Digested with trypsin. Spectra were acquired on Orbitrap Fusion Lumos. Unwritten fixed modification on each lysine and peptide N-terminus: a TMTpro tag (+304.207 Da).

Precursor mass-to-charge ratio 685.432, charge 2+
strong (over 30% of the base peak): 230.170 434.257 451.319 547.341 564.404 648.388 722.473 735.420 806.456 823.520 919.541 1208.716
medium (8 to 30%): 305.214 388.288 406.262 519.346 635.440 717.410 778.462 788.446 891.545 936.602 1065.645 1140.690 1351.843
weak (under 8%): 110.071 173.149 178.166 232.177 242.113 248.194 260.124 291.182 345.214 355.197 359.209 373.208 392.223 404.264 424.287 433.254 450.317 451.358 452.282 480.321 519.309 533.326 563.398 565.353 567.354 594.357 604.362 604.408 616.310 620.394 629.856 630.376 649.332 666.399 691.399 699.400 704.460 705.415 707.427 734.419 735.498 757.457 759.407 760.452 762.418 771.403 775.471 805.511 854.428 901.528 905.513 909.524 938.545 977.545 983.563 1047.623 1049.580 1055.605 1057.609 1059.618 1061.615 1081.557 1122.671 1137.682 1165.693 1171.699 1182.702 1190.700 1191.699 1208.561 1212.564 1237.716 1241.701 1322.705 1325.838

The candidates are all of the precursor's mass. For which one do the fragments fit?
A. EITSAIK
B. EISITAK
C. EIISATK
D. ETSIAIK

The peptide is EITSAIK (A). Totals of matched b and y ions: 12 for A, 6 for B, 6 for C and 8 for D.

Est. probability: 99%
Identified fragments:
m/z 242.11: internal TSA-H2O
m/z 260.12: internal TSA
m/z 305.21: whole tag
m/z 373.21: internal ITSA
m/z 406.26: a1
m/z 434.26: b1
m/z 451.32: y1
m/z 519.35: a2
m/z 547.34: b2
m/z 564.40: y2
m/z 620.39: a3
m/z 630.38: b3-H2O
m/z 635.44: y3
m/z 648.39: b3
m/z 704.46: y4-H2O
m/z 707.43: a4
m/z 717.41: b4-H2O
m/z 722.47: y4
m/z 735.42: b4
m/z 778.46: a5
m/z 788.45: b5-H2O
m/z 805.51: y5-H2O
m/z 806.46: b5
m/z 823.52: y5
m/z 891.55: a6
m/z 901.53: b6-H2O
m/z 919.54: b6
m/z 936.60: y6